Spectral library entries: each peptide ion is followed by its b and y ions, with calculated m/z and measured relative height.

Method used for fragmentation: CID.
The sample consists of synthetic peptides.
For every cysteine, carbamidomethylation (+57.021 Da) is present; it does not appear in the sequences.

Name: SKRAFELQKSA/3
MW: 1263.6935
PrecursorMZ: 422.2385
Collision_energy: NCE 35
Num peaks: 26
177.0870 120 y(2)
186.6213 20 b(3)++
216.1343 20 b(2)
222.1399 30 b(4)++
273.6659 70 y(5)++
295.6741 50 b(5)++
305.1819 90 y(3)
338.1872 50 y(6)++
360.1954 230 b(6)++
372.2354 80 b(3)
411.7214 240 y(7)++
416.7374 340 b(7)++
433.2405 80 y(4)
443.2725 40 b(4)
447.2400 20 y(8)++
480.7667 130 b(8)++
525.2905 260 y(9)++
544.8142 999 b(9)++
546.3246 320 y(5)
588.3302 330 b(10)++
589.3380 90 y(10)++
590.3409 70 b(5)
675.3672 60 y(6)
719.3835 110 b(6)
832.4676 60 b(7)
960.5261 110 b(8)

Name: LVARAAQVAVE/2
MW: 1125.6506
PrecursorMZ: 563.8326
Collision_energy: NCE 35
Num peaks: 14
247.1288 120 y(2)
318.1660 50 y(3)
405.2532 40 b(8)++
417.2344 70 y(4)
440.7718 679 b(9)++
490.3060 999 b(10)++
511.3351 10 b(5)
545.2930 190 y(5)
582.3722 40 b(6)
710.4308 100 b(7)
809.4992 170 b(8)
880.5363 390 b(9)
914.5054 20 y(9)
979.6047 80 b(10)

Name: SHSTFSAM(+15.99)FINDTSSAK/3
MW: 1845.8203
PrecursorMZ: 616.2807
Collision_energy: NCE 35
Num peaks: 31
225.0982 15 b(2)
305.1819 46 y(3)
359.6614 46 b(7)++
361.6694 31 y(7)++
392.2140 92 y(4)
418.2114 92 y(8)++
433.1791 246 b(8)++
491.7456 215 y(9)++
493.2617 215 y(5)
506.7133 461 b(9)++
560.2463 46 b(5)
563.2553 815 b(10)++
565.2634 369 y(10)++
600.7819 184 y(11)++
608.2886 369 y(6)
644.2979 46 y(12)++
647.2784 61 b(6)
677.7902 77 b(12)++
718.3155 215 b(7)
722.3315 999 y(7)
728.3141 92 b(13)++
768.3560 46 y(14)++
771.8301 369 b(14)++
811.8719 31 y(15)++
815.3461 77 b(15)++
835.4156 323 y(8)
850.8647 246 b(16)++
865.3509 215 b(8)
982.4840 307 y(9)
1012.4193 230 b(9)
1125.5034 31 b(10)